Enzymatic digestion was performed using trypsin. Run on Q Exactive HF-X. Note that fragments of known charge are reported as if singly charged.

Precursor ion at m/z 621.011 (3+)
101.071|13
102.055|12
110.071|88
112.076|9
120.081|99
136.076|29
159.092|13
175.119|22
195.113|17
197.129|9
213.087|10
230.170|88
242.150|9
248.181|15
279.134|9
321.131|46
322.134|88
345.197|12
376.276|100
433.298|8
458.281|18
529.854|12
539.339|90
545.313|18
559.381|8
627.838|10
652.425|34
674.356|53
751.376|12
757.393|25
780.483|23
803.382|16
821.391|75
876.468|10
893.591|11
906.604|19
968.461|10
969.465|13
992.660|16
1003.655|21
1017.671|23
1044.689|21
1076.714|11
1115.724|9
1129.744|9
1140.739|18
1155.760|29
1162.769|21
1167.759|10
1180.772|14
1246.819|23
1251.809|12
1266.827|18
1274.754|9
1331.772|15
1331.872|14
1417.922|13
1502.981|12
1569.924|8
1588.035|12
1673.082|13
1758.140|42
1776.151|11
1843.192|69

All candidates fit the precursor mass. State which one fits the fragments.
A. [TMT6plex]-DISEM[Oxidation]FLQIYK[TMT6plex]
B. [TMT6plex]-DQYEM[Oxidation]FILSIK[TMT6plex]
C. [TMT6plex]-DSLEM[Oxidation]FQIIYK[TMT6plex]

Option A, [TMT6plex]-DISEM[Oxidation]FLQIYK[TMT6plex]. A count of matched b and y ions gives 10 for A, 2 for B and 8 for C.

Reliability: firm, 99%
Fragment matches: 376.276 [y1], 539.339 [y2], 652.425 [y3], 780.483 [y4], 345.197 [b1], 458.281 [b2], 545.313 [b3], 674.356 [b4], 821.391 [b5], 968.461 [b6], 757.393 [b5-CH4SO], 803.382 [b5-H2O], 101.071 [imm Q], 102.055 [imm E], 120.081 [imm F], 136.076 [imm Y], 230.170 [intact tag]